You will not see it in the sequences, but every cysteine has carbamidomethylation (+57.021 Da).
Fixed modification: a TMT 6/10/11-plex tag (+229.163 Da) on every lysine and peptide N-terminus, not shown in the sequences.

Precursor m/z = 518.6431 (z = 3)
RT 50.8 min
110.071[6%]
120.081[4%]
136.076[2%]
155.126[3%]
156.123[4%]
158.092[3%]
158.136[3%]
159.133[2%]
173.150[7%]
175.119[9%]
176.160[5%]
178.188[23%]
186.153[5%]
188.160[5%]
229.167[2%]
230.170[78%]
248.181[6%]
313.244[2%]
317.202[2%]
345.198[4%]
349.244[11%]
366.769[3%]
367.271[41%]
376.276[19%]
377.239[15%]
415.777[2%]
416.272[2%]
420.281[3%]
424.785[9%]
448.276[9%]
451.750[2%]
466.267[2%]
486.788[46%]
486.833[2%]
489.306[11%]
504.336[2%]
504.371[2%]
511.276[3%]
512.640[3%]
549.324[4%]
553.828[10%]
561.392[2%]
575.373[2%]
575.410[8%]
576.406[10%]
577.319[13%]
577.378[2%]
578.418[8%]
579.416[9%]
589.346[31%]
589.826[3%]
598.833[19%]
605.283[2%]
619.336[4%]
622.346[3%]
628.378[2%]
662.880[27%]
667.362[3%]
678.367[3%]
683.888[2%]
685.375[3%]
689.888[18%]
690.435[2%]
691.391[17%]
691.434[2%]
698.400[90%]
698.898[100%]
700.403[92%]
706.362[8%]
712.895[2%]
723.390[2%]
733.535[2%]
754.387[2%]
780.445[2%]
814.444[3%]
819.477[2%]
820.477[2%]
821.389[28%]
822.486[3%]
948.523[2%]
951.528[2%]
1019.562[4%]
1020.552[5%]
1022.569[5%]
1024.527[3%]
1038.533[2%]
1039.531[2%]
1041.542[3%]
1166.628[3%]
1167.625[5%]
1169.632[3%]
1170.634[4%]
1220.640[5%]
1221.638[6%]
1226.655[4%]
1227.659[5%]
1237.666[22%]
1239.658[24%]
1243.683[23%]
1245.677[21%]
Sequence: FAEEDKK
Confidence: 99%
Close rivals: nothing close
Molecular formula: C62[13C]12H119N12[15N]3O20 | Mass error: +0.3 ppm | Intensity explained: 29% | Backbone bonds with an ion: 6 of 6 | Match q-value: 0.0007 | Protein: Endoplasmic reticulum chaperone BiP (HSPA5, P11021) | Protein's organism: Homo sapiens | Precursor neutral mass: 1552.907 Da | Order taken from the database: none
Peak identities: imm(F) = 120.081; whole tag = 230.170; a1 = 349.244; y2²⁺ = 367.271; y1 = 376.276; b1 = 377.239; y3-H2O²⁺ = 415.777; y3-NH3²⁺ = 416.272; a2 = 420.281; y3²⁺ = 424.785; b2 = 448.276; y4²⁺ = 489.306; precursor-H2O³⁺ = 512.640; a3 = 549.324; y5²⁺ = 553.828; b3 = 577.319; y6²⁺ = 589.346; b6²⁺ = 589.826; a4 = 678.367; b4 = 706.362; y2 = 733.535; b5 = 821.389

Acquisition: The analysed material came from Homo sapiens. The study examines how exposure to conventional glucose-based peritoneal dialysis fluid changes the proteome of peritoneal vascular endothelium. Omental arterioles were micro-dissected from biopsies of children on peritoneal dialysis and of age-matched controls with normal renal function, then compared by TMT multiplexed proteomics; a parallel in vitro endothelial cell model tested dialysis fluid with and without alanyl-glutamine. Proteolysis: trypsin. The instrument was Q Exactive, and the fragmentation method was HCD.